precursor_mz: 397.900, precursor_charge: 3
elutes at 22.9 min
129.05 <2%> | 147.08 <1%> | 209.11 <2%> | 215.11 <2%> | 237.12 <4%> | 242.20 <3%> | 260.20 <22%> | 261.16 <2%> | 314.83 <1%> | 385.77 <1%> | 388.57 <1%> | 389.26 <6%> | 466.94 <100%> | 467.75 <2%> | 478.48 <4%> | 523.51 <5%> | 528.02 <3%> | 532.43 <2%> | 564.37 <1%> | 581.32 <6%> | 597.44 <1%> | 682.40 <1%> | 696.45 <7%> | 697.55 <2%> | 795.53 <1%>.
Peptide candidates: {"HVVIDRPDIK": "very high"}
Calculated mass: 1190.6772 Da
Backbone bonds with an ion: 5 of 9
Order taken from the database: V3-D5, R6-D8
Peak identities: 466.94: b8²⁺; 260.20: y2; 523.51: b9²⁺; 237.12: b2; 478.48: y8²⁺; 242.20: y2-H2O; 528.02: y9²⁺; 129.05: y1-H2O; 564.37: b5

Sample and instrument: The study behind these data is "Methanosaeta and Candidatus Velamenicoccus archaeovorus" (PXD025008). Sample conditions: run type: fraction series; organism: Methanosaeta and Candidatus Velamenicoccus archaeovorus (enrichment culture); material: cells; medium: methanogenic medium with limonene as carbon source; extract: 10 000 S pellet (10kS cells); fraction: gel slice 04. Proteolytic enzyme: trypsin. Precursors were fragmented using CID; instrument: LTQ Orbitrap Velos. Fragment tolerance: 0.5 m/z.